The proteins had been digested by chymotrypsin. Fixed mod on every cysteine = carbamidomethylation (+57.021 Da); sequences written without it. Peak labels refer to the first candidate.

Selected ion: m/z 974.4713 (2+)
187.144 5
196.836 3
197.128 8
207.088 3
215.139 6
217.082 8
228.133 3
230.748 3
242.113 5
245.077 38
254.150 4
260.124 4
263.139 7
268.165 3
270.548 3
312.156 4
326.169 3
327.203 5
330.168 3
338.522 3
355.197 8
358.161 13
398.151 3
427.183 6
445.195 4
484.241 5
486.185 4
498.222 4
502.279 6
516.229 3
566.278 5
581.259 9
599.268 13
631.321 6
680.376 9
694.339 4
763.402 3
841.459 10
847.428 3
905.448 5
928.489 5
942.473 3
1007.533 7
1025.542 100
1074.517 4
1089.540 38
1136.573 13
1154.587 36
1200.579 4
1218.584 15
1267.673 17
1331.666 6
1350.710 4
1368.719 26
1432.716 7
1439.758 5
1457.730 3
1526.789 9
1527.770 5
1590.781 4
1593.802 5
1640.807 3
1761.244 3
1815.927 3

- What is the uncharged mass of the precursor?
  1946.928 Da, from (m/z − 1.00728) × 2.

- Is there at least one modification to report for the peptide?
  Yes. Reportable: oxidation on M15.

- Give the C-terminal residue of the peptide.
  F (phenylalanine).

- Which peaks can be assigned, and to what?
  263.139  y2+
566.278  y4+
905.448  y7+
1089.540  y9+
1218.584  y10+
1331.666  y11+
1432.716  y12+
1590.781  y14+
245.077  b2+
358.161  b3+
445.195  b4+
516.229  b5+
502.279  y4-CH4SO+
631.321  y5-CH4SO+
841.459  y7-CH4SO+
928.489  y8-CH4SO+
1025.542  y9-CH4SO+
1154.587  y10-CH4SO+
1200.579  y10-H2O+
1267.673  y11-CH4SO+
1368.719  y12-CH4SO+
1439.758  y13-CH4SO+
1526.789  y14-CH4SO+
427.183  b4-H2O+
498.222  b5-H2O+
599.268  b6-H2O+
217.082  a2+
330.168  a3+
942.473  prec-CH4SO++
242.113  internal-SAT-H2O
260.124  internal-SAT
680.376  internal-PSPIER

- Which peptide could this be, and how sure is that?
  #1 DEISATIEPSPIERM[+15.9949]PF (prob. 99%)